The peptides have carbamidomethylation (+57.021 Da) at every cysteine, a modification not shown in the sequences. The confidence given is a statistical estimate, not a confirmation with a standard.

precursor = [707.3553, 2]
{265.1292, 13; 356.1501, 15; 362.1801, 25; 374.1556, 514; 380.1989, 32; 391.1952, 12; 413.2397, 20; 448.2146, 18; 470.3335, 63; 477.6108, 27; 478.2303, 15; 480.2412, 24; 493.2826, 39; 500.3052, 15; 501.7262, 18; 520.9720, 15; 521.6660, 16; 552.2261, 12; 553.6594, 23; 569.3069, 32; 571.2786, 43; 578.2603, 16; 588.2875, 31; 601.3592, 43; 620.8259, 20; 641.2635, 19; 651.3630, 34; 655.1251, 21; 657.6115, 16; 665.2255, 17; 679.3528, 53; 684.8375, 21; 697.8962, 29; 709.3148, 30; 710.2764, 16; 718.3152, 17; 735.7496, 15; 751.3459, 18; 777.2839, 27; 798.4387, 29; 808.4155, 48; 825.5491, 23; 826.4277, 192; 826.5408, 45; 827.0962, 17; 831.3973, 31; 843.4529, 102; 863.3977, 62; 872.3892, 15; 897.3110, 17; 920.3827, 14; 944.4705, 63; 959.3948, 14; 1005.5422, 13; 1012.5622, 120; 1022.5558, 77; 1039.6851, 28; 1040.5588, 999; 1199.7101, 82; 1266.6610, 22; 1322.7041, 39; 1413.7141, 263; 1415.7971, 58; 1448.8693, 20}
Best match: EIHLWFK[+86.0368]PEE
Posterior probability: 0.90
Mods: hydroxyisobutyrylation on K7
Molecular formula: C68H96N14O19
Calculated mass: 1412.6976 Da
Mass error: -1.1 ppm
Matched intensity: 66%
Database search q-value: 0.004
Observed mass: 1412.696 Da
Cleavage: one end was not made by the enzyme
Order taken from the database: E1-H3
Fragment assignments:
y3-18 356.1501
b3-18 362.1801
y3 374.1556
b3 380.1989
b4 493.2826
b8^2+ 569.3069
y4 588.2875
a5 651.3630
b5 679.3528
y5-17 718.3152
b6-18 808.4155
b6 826.4277
a7 1012.5622
b7-18 1022.5558
b7 1040.5588
b9 1266.6610
precursor 1413.7141

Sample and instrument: The sample originates from Mus musculus. Proteins were digested with trypsin. MS instrument: timsTOF Pro. The software merged each recognised isotope cluster into one peak at charge 1.